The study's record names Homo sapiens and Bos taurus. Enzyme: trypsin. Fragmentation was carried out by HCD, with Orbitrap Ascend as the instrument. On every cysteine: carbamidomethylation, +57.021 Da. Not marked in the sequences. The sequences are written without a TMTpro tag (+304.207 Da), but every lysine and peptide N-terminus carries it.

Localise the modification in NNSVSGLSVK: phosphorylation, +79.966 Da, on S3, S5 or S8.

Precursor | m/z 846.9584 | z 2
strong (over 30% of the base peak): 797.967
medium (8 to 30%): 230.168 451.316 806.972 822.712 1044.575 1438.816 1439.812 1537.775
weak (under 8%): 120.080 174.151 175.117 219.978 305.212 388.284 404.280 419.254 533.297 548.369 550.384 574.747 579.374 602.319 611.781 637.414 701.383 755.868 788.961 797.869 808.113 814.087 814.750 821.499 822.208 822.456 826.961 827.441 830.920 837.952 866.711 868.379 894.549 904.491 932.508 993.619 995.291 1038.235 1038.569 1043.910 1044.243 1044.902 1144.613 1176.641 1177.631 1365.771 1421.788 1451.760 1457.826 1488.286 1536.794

So it is S3: NNS(ph)VSGLSVK. A modification at S3 accounts for y6 at 894.549 and y7 at 993.619, whereas one at S5 does not. y3 at 637.414, y6 at 894.549 and y7 at 993.619 can be matched with the modification on S3, but not with it on S8.

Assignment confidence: 0.99
Ion assignments: 451.316 -> y1 +K; 550.384 -> y2 +V; 637.414 -> y3 +S; 894.549 -> y6 +SGL; 993.619 -> y7 +V; 419.254 -> b1 +N; 533.297 -> b2 +N; 602.319 -> b3-H3PO4; 701.383 -> b4-H3PO4; 868.379 -> b5-H2O; 1144.613 -> b9-H3PO4; 797.967 -> precursor-H3PO4²⁺; 837.952 -> precursor-H2O²⁺; 305.212 -> tag ion